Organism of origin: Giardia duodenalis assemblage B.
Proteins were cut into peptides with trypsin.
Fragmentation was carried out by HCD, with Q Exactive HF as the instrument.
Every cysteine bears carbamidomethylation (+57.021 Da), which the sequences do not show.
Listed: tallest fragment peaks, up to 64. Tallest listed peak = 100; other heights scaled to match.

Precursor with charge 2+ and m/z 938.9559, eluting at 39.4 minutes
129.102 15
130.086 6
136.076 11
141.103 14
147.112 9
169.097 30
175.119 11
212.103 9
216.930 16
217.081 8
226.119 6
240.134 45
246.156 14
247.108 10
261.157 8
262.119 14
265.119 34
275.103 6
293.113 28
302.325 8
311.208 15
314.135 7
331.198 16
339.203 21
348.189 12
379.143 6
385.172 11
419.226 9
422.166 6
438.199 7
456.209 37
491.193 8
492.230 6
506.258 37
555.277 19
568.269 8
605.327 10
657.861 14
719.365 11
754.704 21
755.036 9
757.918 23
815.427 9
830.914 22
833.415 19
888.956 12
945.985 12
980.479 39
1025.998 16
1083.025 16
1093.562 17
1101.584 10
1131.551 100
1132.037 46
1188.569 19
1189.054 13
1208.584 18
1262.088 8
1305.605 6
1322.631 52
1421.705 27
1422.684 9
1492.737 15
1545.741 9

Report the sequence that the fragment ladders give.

For the precursor at m/z 938.9559 in charge state 2+, the neutral mass is 1875.897 Da.

The y series goes from the C-terminus, and its starting value is water plus a proton (19.018):
y1 147.112: +128.094 = K
y2 261.157: +114.045 = N
y3 348.189: +87.032 = S
y4 419.226: +71.037 = A
y5 506.258: +87.032 = S
y6 605.327: +99.069 = V
y7 719.365: +114.038 = N
y8 833.415: +114.050 = N
y9 980.479: +147.064 = F
y10 1093.562: +113.083 = L/I
y11 1208.584: +115.022 = D
y12 1322.631: +114.047 = N
y13 1421.705: +99.074 = V
y14 1492.737: +71.032 = A
From the last y ion to the intact peptide (MH+): 384.17 = an unresolved gap

b ions, from the N-terminus, starting at a proton (1.007):
b2 217.081: +216.074 = a gap that may be D + T, or E + S (this step gives no order)
b3 314.135: +97.054 = P
b4 385.172: +71.037 = A
b5 456.209: +71.037 = A
b6 555.277: +99.068 = V

The steps fix <216.074>PAAVNDLFNNVSASNK, where a mass stands for residues that they leave open. Each L may be isoleucine.

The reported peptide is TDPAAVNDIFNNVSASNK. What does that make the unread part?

Gap 216.074 -> TD (216.075)
Peptide mass: 1875.896 Da (calculated).

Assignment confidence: near certain, 99%
What each peak is:
147.11 → y1
261.16 → y2
348.19 → y3
419.23 → y4
506.26 → y5
605.33 → y6
719.37 → y7
833.42 → y8
980.48 → y9
1093.56 → y10
1208.58 → y11
1322.63 → y12
1421.71 → y13
1492.74 → y14
830.91 → y16^2+
217.08 → b2
314.14 → b3
385.17 → b4
456.21 → b5
555.28 → b6
129.10 → y1-H2O
130.09 → y1-NH3
1305.61 → y12-NH3
438.20 → b5-H2O
240.13 → int. PAA
339.20 → int. PAAV
568.27 → int. PAAVND